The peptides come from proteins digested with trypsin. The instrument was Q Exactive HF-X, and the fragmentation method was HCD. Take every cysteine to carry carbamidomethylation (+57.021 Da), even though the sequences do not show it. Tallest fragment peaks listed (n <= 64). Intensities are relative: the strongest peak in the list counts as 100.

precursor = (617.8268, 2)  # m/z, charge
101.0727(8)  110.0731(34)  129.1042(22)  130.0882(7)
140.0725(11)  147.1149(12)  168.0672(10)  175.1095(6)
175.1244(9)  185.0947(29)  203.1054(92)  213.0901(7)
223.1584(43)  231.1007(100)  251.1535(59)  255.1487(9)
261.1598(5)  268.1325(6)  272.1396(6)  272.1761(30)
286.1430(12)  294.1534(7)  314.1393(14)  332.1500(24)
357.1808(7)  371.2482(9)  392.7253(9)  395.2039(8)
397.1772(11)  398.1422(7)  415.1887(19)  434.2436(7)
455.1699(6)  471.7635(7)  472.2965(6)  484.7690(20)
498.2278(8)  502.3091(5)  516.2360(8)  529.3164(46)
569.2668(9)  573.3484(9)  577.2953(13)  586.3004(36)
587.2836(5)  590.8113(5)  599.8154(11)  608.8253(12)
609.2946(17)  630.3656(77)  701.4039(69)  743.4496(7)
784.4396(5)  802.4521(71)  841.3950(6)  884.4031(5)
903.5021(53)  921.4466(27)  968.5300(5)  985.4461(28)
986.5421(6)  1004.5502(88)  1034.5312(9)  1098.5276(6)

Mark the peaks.
272.18 = y2 +PR | 371.25 = y3 +V | 472.30 = y4 +T | 529.32 = y5 +G | 630.37 = y6 +T | 701.40 = y7 +A | 802.45 = y8 +T | 903.50 = y9 +T | 1004.55 = y10 +T | 231.10 = b2 +TE | 332.15 = b3 +T | 255.15 = y2-NH3 | 784.44 = y8-H2O | 392.73 = y8-H2O++ | 986.54 = y10-H2O | 213.09 = b2-H2O | 314.14 = b3-H2O | 415.19 = b4-H2O | 516.24 = b5-H2O | 203.11 = a2 | 608.83 = prec-H2O++

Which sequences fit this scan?
TETTTATGTVPR
Chance of being right: 0.99
Also possible: none
Further peaks fit a co-eluting peptide: HLTTDMAATM(+15.99)K (2+, m/z 618.30): 147.11 = y1 | 251.15 = b2 | 294.15 = y2 | 395.20 = y3 | 841.40 = b8 | 884.40 = y8 | 985.45 = y9 | 1098.53 = y10